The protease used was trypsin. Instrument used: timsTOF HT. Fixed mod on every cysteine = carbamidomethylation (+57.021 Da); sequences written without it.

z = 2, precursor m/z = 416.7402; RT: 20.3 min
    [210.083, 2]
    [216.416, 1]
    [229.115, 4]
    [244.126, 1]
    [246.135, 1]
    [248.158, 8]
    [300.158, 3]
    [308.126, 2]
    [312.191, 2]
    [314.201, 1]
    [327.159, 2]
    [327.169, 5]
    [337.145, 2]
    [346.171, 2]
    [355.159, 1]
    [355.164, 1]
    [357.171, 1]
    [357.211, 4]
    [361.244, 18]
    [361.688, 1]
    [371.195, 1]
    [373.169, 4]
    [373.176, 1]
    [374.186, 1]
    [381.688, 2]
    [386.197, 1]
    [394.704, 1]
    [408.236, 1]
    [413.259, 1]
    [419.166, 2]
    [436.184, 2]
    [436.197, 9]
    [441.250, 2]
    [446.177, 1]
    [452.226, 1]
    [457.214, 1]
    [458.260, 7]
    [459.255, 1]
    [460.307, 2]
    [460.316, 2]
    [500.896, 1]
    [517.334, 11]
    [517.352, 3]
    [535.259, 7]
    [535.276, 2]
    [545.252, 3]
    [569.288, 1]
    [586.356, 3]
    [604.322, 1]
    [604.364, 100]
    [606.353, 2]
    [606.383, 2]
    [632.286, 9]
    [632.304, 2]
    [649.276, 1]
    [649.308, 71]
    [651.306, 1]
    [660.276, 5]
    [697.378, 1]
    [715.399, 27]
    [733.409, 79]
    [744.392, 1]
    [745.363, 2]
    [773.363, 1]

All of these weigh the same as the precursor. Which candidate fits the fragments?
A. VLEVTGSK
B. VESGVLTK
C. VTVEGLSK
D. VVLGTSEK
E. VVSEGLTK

B
Count of matched b and y ions: 1 for A, 8 for B, 1 for C, 1 for D and 3 for E.

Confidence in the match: confident, 99%
Peak annotations: 604.36 (y6), 733.41 (y7), 715.40 (y7-H2O), 361.24 (y3), 517.33 (y5), 248.16 (y2), 357.21 (internal SGVL), 229.12 (b2), 373.17 (b4), 586.36 (y6-H2O), 460.32 (y4), 408.24 (p-NH3²⁺), 244.13 (internal SGV), 355.16 (b4-H2O)